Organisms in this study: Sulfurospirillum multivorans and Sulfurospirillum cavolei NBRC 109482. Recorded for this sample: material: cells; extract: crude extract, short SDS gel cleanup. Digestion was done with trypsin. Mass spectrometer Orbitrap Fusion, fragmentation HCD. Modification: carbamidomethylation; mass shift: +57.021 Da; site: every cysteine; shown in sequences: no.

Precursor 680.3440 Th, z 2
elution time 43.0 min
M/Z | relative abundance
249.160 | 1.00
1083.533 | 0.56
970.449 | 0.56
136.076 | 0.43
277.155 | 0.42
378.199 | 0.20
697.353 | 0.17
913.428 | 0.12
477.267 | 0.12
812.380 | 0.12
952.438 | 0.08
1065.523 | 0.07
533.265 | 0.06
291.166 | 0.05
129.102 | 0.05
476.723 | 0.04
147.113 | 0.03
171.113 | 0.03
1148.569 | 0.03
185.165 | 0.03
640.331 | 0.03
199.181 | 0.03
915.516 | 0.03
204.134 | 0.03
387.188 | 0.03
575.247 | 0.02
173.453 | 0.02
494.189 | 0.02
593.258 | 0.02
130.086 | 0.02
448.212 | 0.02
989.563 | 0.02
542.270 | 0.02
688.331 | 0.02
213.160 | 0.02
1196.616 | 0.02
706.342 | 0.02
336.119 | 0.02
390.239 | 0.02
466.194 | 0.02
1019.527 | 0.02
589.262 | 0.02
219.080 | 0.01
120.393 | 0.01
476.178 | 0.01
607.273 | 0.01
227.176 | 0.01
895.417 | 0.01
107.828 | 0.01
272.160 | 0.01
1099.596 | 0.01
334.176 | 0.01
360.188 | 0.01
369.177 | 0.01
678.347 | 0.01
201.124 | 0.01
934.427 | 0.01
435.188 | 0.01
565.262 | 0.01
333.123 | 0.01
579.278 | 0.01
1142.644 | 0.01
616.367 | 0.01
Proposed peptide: YIIGTDGYVSSGK - 99%
Molecular formula: C61H94N14O21
Theoretical neutral mass: 1358.6718 Da
Explained intensity: 90%
Bond coverage: 12 of 12
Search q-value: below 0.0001
Protein: Methyl-accepting chemotaxis protein (SMUL_2132, A0AA86AM73)
Annotation: 147.113 = y1+ +K, 204.134 = y2+ +G, 291.166 = y3+ +S, 378.199 = y4+ +S, 477.267 = y5+ +V, 640.331 = y6+ +Y, 697.353 = y7+ +G, 812.380 = y8+ +D, 913.428 = y9+ +T, 970.449 = y10+ +G, 1083.533 = y11+ +I, 542.270 = y11++, 1196.616 = y12+ +I, 277.155 = b2+ +YI, 390.239 = b3+ +I, 129.102 = y1-H2O+, 130.086 = y1-NH3+, 360.188 = y4-H2O+, 895.417 = y9-H2O+, 448.212 = y9-H2O++, 952.438 = y10-H2O+, 476.723 = y10-H2O++, 1065.523 = y11-H2O+, 533.265 = y11-H2O++, 249.160 = a2+, 171.113 = internal IG, 199.181 = internal II-CO, 227.176 = internal II, 272.160 = internal IGT, 336.119 = internal DGY, 387.188 = internal IGTD, 435.188 = internal DGYV, 136.076 = imm(Y)